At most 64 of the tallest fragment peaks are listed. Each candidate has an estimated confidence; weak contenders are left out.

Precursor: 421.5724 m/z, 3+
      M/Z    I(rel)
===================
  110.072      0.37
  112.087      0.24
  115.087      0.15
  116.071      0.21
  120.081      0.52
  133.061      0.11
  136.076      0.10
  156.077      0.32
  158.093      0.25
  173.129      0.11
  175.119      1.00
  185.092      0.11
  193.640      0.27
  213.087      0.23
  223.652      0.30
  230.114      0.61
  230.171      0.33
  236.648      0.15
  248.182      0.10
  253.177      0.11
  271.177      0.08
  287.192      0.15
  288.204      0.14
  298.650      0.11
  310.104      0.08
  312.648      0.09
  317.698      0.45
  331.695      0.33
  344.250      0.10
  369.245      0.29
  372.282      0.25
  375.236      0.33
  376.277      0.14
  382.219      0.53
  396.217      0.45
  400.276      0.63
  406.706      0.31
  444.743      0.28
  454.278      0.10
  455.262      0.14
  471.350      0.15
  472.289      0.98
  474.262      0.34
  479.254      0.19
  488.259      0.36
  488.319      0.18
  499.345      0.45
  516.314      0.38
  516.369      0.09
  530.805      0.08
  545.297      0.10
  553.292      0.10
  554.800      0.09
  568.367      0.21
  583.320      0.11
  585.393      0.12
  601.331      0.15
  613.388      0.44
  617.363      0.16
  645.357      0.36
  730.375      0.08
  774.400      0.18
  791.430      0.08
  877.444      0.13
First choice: [TMT6plex]-RFEEPSLR
P(correct): 99%
Chemical formula: C53[13C]4H92N15[15N]O16
Error: -2.2 ppm
Explained intensity: 48%
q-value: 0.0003
Species: Saccharomyces cerevisiae
Observed mass: 1261.695 Da
Ion assignments: y1+ (175.119), y2+ (288.204), y3+ (375.236), y4+ (472.289), y4++ (236.648), y5+ (601.331), y6+ (730.375), y7+ (877.444), b1++ (193.640), b3++ (331.695), b4+ (791.430), b4++ (396.217), b5++ (444.743), b6++ (488.259), y1-NH3+ (158.093), y2-NH3+ (271.177), y4-H2O+ (454.278), y4-NH3+ (455.262), y5-H2O+ (583.320), b2-NH3+ (516.314), b3-NH3+ (645.357), b4-NH3+ (774.400), b6-H2O++ (479.254), internal-PS (185.092), Imm-R-NH3 (112.087), Imm-F (120.081), tag ion (230.171)

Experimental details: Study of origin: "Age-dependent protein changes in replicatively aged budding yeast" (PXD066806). Material from Saccharomyces cerevisiae was analysed. Experimental condition: strain: BY4743 (diploid); material: isolated nuclei. Proteins were subjected to digestion with trypsin. Note that the instrument was Q Exactive.